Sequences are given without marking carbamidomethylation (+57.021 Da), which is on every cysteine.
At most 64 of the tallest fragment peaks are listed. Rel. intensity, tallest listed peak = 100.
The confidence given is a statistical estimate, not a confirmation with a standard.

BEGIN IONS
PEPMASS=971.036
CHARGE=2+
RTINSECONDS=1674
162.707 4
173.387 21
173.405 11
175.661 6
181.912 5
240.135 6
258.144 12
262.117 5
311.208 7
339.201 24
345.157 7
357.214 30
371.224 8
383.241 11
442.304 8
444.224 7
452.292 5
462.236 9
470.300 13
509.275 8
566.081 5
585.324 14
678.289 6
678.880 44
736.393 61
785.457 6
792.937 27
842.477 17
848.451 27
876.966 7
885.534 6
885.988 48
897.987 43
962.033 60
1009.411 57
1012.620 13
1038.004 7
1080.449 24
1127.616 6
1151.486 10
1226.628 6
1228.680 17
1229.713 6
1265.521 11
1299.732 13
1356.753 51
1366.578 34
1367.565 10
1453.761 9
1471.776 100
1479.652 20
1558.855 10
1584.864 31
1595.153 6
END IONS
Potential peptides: {"AVSVIN(+0.98)GATDKVTSTLHVK": "99%"}
Modified residues: deamidation on N6
Molecular formula: C84H145N23O29
Calculated monoisotopic mass: 1940.0579 Da
Matched intensity: 69%
Bonds covered: 12 of 18
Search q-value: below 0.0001
Source protein: YncE family protein (FEAC_11740, A0A0D8FUT1)
Organism: Ferrimicrobium acidiphilum
Precursor neutral mass: 1940.057 Da
Ion assignments: 1471.776 (y14) | 736.393 (y14²⁺) | 962.033 (p-H2O²⁺) | 1356.753 (y13) | 885.988 (y17²⁺) | 678.880 (y13²⁺) | 897.987 (b18²⁺) | 1584.864 (y15) | 357.214 (b4) | 848.451 (b17²⁺) | 792.937 (y15²⁺) | 339.201 (b4-H2O) | 1228.680 (y11) | 842.477 (y16²⁺) | 585.324 (b6) | 1012.620 (y9) | 470.300 (b5) | 1299.732 (y12) | 258.144 (b3) | 383.241 (y3) | 1558.855 (b16) | 1453.761 (y14-H2O) | 442.304 (a5) | 785.457 (y7) | 240.135 (b3-H2O) | 452.292 (b5-H2O)

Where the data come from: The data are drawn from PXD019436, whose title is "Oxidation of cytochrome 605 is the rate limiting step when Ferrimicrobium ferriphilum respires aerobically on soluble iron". Sample origin: Ferrimicrobium acidiphilum DSM 19497. Digested with trypsin. The measurements used Orbitrap Fusion as the mass spectrometer and HCD for fragmentation.